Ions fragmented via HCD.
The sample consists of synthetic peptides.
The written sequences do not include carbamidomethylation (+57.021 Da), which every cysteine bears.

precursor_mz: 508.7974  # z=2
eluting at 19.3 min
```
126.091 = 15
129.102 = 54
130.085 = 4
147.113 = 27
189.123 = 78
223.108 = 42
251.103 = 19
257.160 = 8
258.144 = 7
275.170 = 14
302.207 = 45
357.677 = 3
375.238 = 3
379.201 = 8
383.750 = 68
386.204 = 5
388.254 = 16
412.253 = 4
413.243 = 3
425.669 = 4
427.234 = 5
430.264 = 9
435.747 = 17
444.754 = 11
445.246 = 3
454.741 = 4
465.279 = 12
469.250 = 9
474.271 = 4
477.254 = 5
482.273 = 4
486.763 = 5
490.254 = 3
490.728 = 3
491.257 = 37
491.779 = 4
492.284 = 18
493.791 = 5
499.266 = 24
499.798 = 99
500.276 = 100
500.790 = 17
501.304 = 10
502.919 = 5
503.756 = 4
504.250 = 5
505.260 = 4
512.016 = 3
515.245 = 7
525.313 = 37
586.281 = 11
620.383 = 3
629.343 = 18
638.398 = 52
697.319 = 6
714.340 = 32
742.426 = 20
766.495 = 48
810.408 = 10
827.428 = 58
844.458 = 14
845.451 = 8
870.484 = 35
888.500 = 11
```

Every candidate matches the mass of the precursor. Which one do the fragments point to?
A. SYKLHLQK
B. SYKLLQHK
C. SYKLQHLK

Selected: A, SYKLHLQK.

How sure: 99%
Explained peaks:
- y(1)-H2O, 129.102
- y(1)-NH3, 130.085
- y(1), 147.113
- a(2), 223.108
- b(2), 251.103
- y(2)-H2O, 257.160
- y(2)-NH3, 258.144
- y(2), 275.170
- y(6)-NH3++, 375.238
- b(3), 379.201
- y(6)++, 383.750
- y(3), 388.254
- b(7)-NH3++, 427.234
- b(7)++, 435.747
- y(7)++, 465.279
- b(4)-H2O, 474.271
- b(4), 492.284
- precursor-H2O++, 499.798
- y(4), 525.313
- b(5), 629.343
- y(5), 638.398
- b(6), 742.426
- y(6), 766.495
- b(7), 870.484